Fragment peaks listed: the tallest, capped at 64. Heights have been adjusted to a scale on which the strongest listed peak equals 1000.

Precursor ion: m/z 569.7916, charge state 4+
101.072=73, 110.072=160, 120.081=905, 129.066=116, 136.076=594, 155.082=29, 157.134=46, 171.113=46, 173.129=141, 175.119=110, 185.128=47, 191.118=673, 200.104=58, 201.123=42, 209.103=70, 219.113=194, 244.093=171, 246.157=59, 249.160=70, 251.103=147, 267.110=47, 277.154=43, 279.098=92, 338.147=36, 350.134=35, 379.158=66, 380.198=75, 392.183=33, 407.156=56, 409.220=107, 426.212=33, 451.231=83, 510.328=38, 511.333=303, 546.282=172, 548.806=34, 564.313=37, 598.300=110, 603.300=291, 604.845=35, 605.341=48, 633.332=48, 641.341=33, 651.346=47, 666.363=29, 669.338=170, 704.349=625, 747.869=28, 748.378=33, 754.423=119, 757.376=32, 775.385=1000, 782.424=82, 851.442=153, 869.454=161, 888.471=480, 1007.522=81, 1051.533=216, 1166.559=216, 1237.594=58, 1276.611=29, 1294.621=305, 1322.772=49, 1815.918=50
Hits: {"AFLEHALSLGADYLATGHYAR": "99%"}
Modifications: none
Molecular formula: C104H154N28O30
Calculated mass: 2275.1386 Da
Organism: Bacillus subtilis
Precursor neutral mass: 2275.137 Da
Order taken from the database: A1-F2, L3-E4
Assignments:
101.072=73 <internal-GA-CO>, 110.072=160 <immonium H>, 120.081=905 <immonium F>, 129.066=116 <internal-GA>, 136.076=594 <immonium Y>, 155.082=29 <?>, 157.134=46 <internal-AL-CO>, 171.113=46 <internal-LG>, 173.129=141 <internal-LS-CO>, 175.119=110 <y1>, 185.128=47 <internal-AL>, 191.118=673 <a2>, 200.104=58 <?>, 201.123=42 <internal-LS>, 209.103=70 <internal-HA>, 219.113=194 <b2>, 244.093=171 <internal-GAD>, 246.157=59 <y2>, 249.160=70 <internal-YL-CO>, 251.103=147 <internal-DY-CO>, 267.110=47 <internal-EH>, 277.154=43 <internal-YL>, 279.098=92 <internal-DY>, 338.147=36 <internal-EHA>, 350.134=35 <internal-ADY>, 379.158=66 <?>, 380.198=75 <?>, 392.183=33 <internal-DYL>, 407.156=56 <internal-GADY>, 409.220=107 <y3>, 426.212=33 <?>, 451.231=83 <internal-LEHA>, 510.328=38 <?>, 511.333=303 <?>, 546.282=172 <y4>, 548.806=34 <?>, 564.313=37 <?>, 598.300=110 <b5>, 603.300=291 <y5>, 604.845=35 <?>, 605.341=48 <?>, 633.332=48 <?>, 641.341=33 <a6>, 651.346=47 <?>, 666.363=29 <?>, 669.338=170 <b6>, 704.349=625 <y6>, 747.869=28 <y14^2>, 748.378=33 <y14^2+i>, 754.423=119 <a7>, 757.376=32 <y7-H2O>, 775.385=1000 <y7>, 782.424=82 <b7>, 851.442=153 <b8-H2O>, 869.454=161 <b8>, 888.471=480 <y8>, 1007.522=81 <?>, 1051.533=216 <y9>, 1166.559=216 <y10>, 1237.594=58 <y11>, 1276.611=29 <y12-H2O>, 1294.621=305 <y12>, 1322.772=49 <?>, 1815.918=50 <y17>

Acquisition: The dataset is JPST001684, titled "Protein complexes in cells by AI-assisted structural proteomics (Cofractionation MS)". Organism: Bacillus subtilis subsp. subtilis str. 168. Sample conditions: strain: 168. The digestion used trypsin. Instrument for these spectra: Q Exactive.